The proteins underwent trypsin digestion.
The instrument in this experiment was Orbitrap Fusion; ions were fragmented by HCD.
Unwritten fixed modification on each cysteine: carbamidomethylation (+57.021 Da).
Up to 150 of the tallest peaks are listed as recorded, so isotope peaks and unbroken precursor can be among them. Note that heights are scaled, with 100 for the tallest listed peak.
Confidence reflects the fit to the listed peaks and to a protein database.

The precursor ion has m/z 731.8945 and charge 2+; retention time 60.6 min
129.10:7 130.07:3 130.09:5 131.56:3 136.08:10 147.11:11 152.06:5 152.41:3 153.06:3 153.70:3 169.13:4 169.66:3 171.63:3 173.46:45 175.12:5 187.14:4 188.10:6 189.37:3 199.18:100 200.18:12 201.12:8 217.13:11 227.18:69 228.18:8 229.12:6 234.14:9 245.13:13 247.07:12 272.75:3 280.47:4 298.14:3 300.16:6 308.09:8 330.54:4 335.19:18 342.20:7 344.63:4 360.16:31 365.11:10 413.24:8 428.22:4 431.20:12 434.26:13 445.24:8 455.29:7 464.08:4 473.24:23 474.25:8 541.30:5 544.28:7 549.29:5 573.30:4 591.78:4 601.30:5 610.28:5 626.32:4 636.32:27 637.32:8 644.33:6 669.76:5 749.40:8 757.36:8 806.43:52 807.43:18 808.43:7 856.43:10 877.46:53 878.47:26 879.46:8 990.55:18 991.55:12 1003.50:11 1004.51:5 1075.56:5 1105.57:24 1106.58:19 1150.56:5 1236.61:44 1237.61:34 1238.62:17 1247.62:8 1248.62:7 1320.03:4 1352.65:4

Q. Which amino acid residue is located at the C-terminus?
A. K, that is, lysine.

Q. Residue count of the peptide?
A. Its length is 14 residues.

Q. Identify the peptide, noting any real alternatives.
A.
1) IIMDLAGISDVTSK, 0.99

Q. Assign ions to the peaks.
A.
- 199.18: a2
- 227.18: b2
- 877.46: y9
- 806.43: y8
- 1236.61: y12
- 1237.61: y12 isotope
- 360.16: internal IMD
- 636.32: y6
- 878.47: y9 isotope
- 1105.57: y11
- 473.24: b4
- 1106.58: y11 isotope
- 335.19: y3
- 807.43: y8 isotope
- 990.55: y10
- 1238.62: y12 2nd isotope
- 434.26: y4
- 200.18: a2 isotope
- 431.20: internal MDLA
- 247.07: internal MD
- 991.55: y10 isotope
- 147.11: y1
- 234.14: y2
- 637.32: y6 isotope
- 201.12: internal IS
- 749.40: y7
- 474.25: b4 isotope
- 228.18: b2 isotope
- 445.24: a4
- 544.28: y11-H2O++
- 808.43: y8 2nd isotope
- 129.10: y1-H2O
- 229.12: internal DL
- 300.16: internal DLA
- 130.09: y1-NH3
- 549.29: y5

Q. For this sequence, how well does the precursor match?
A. Computed m/z 731.8947, giving -0.3 ppm error.

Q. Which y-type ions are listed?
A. y1, y2, y3, y4, y5, y6, y7, y8, y9, y10, y11 and y12.

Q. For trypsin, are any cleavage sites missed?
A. No missed cleavages.

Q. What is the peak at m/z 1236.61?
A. Ion y12 is the peak at m/z 1236.61: the last 12 residues (MDLAGISDVTSK), charge 1+.